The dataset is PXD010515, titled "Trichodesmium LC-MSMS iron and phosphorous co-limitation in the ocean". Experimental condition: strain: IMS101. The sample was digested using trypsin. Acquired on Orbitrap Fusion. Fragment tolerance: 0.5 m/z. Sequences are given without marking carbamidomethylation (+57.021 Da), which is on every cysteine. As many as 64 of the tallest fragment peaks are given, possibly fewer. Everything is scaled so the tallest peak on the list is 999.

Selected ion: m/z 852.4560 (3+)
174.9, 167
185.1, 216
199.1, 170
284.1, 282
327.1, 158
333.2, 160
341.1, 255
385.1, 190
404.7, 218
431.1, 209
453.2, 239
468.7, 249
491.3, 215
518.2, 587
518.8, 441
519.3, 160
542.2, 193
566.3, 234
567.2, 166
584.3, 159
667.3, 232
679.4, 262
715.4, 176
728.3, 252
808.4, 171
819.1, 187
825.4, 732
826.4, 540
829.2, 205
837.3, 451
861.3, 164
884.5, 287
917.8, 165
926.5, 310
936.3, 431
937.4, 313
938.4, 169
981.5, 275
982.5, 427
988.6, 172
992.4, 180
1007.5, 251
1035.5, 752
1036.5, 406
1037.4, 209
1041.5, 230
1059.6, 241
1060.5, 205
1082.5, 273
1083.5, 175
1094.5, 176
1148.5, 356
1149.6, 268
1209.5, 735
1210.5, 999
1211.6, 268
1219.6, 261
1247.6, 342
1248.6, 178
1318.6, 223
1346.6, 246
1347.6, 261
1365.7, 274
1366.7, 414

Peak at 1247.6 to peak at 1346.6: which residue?
The step is 99.0; valine (V) has residue mass 99.1 and matches it.

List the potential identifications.
RLASYGCQVIVVPADTPPEEILK
ID confidence: very high, 99%

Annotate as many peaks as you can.
b3 = 341.1, b7 2+ = 404.7, b8 2+ = 468.7, b9 2+ = 518.2, y6 = 728.3, b7 or y7-NH3 = 808.4, y7 = 825.4, y8 = 926.5, b8 = 936.3, b8 isotope = 937.4, a9 = 1007.5, b9 = 1035.5, b9 isotope = 1036.5, y9 = 1041.5, y10-H2O = 1094.5, b10 or b21 2+ = 1148.5, y11 = 1209.5, b11 = 1247.6, b11 isotope = 1248.6, b12 = 1346.6, b12 isotope = 1347.6

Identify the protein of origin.
Carbamoyl phosphate synthase small chain (carA, Q112P0), residues 210 to 232.